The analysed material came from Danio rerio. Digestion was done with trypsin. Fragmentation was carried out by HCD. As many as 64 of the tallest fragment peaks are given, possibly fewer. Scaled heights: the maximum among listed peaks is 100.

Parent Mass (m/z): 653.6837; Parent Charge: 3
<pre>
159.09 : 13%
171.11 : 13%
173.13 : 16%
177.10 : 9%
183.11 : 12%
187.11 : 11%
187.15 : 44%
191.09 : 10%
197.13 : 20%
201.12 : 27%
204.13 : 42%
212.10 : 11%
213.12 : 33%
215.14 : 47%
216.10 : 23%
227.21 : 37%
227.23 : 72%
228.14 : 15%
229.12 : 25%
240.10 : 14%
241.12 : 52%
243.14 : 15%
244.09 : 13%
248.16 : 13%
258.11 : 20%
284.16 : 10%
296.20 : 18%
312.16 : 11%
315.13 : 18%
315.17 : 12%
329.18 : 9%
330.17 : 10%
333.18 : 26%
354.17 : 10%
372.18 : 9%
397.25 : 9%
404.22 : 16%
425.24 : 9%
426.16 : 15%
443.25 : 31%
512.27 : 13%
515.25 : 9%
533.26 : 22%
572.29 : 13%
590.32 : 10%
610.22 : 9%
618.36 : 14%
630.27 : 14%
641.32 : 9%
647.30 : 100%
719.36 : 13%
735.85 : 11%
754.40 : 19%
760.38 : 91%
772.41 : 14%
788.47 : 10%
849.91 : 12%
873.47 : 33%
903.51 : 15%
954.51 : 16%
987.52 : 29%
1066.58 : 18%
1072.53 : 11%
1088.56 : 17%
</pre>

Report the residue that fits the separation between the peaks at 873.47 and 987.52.
A difference of 114.05 is observed; it matches asparagine (N), residue mass 114.04.

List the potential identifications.
ITVELESVTNLLNEAEGK (almost certain)

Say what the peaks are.
int TV-28 at 173.13, int TV-18 at 183.11, y2-17 at 187.11, a2 at 187.15, b2-18 at 197.13, int TV at 201.12, y2 at 204.13, b2 at 215.14, int TN at 216.10, int NL at 228.14, int VE at 229.12, int AEG-18 at 240.10, int EL at 243.14, int NE at 244.09, int AEG at 258.11, b3-18 at 296.20, int TVE-18 at 312.16, int NEA at 315.13, y3-18 at 315.17, int TNL at 329.18, int TVE at 330.17, y3 at 333.18, int ELE-18 at 354.17, int ELE at 372.18, y4 at 404.22, b4-18 at 425.24, b4 at 443.25, y5-18 at 515.25, y5 at 533.26, y6-17 at 630.27, y6 at 647.30, b7-18 at 754.40, y7 at 760.38, b7 at 772.41, y8 at 873.47, b9-18 at 954.51, y9 at 987.52, y10 at 1088.56

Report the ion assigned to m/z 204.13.
At m/z 204.13 the ion is y2, which denotes the last 2 residues (GK), charge 1+.

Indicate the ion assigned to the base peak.
The peak at m/z 647.30 belongs to y6, i.e. the last 6 residues (NEAEGK), charge 1+.

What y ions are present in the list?
y2, y3, y4, y5, y6, y7, y8, y9 and y10.

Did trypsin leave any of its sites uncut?
None present.